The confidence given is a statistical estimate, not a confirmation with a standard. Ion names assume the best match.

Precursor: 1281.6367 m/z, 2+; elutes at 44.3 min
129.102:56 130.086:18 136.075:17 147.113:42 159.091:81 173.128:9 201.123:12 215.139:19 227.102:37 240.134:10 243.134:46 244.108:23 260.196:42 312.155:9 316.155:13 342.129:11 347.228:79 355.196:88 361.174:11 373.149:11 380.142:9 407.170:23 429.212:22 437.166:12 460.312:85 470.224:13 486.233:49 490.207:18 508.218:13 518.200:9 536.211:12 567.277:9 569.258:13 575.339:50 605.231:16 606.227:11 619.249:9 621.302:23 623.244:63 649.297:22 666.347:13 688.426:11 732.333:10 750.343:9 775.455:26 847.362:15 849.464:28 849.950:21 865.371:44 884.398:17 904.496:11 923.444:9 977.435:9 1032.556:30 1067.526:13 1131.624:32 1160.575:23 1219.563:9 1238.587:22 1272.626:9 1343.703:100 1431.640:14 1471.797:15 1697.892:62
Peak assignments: 147.113 y1; 260.196 y2; 347.228 y3; 460.312 y4; 575.339 y5; 688.426 y6; 775.455 y7; 904.496 y8; 1032.556 y10; 1131.624 y11; 1471.797 y14; 1697.892 y16; 1067.526 y20++; 1160.575 y21++; 243.134 b2; 429.212 b3; 486.233 b4; 649.297 b5; 750.343 b6; 865.371 b7; 1431.640 b12; 129.102 y1-H2O; 130.086 y1-NH3; 732.333 b6-H2O; 847.362 b7-H2O; 215.139 a2; 621.302 a5; 1272.626 prec-H2O++; 173.128 int SI-CO; 201.123 int SI; 227.102 int PE; 244.108 int WG; 342.129 int DPE; 373.149 int EWG; 380.142 int YTD; 407.170 int WGY; 437.166 int GYTD; 470.224 int ENP[Oxidation]L; 508.218 int WGYT; 536.211 int EWGY; 567.277 int PENP[Oxidation]L; 666.347 int PENP[Oxidation]LV; 136.075 Y immonium; 159.091 W immonium
Proposed peptide: IEWGYTDPENP[Oxidation]LVGAESIDLSLK
Confidence in the match: 0.70
Could also be: another sequence or form, probability 0.30
Observed mass: 2561.259 Da

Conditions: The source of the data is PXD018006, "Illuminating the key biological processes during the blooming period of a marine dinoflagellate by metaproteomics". Organism(s): Prorocentrum donghaiense. Sample conditions: material: cells (field phytoplankton); setting: coastal sea, dinoflagellate bloom area; extract: tryptic peptides, high-pH reversed-phase fraction. Proteins were digested with trypsin. The instrument in this experiment was Q Exactive HF; ions were fragmented by HCD.